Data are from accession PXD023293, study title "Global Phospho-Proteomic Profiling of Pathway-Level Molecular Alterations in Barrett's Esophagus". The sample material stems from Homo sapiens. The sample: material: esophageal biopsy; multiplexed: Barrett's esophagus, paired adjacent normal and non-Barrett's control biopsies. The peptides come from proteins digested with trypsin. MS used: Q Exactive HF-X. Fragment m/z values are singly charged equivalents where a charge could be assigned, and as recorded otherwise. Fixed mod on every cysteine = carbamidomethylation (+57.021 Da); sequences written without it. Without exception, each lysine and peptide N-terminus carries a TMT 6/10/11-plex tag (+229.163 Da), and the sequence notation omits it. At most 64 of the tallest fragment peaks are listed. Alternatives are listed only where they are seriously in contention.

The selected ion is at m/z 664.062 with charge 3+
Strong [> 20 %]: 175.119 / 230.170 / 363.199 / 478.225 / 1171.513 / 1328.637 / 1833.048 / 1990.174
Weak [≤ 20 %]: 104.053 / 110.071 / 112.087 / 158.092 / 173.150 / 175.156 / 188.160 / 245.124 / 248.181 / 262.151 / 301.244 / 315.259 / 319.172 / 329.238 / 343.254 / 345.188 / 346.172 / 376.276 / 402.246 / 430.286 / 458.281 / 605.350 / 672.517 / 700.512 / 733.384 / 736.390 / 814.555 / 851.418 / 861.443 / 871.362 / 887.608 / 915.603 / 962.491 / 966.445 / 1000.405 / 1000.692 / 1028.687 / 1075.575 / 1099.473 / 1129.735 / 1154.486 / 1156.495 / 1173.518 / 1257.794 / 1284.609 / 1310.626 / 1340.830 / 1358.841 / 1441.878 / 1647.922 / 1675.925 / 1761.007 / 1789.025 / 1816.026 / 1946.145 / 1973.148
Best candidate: LKNTLTQTTENLR
P(correct): 99%
Modifications: only the fixed ones; Molecular formula: C80[13C]8H154N22[15N]2O27; Calculated monoisotopic mass: 1989.1624 Da; Matched intensity: 36%; Backbone bonds with an ion: 10 of 12; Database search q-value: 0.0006
Annotation: 112.087 Imm-R-NH3, 158.092 y1-NH3, 175.119 y1, 230.170 whole tag, 315.259 a1, 343.254 b1, 402.246 y3, 672.517 a2, 700.512 b2, 733.384 y6, 814.555 b3, 861.443 y7, 887.608 a4, 915.603 b4, 962.491 y8, 1000.692 a5, 1028.687 b5, 1075.575 y9, 1129.735 b6, 1257.794 b7, 1340.830 b8-H2O, 1358.841 b8, 1441.878 b9-H2O, 1647.922 y12, 1990.174 p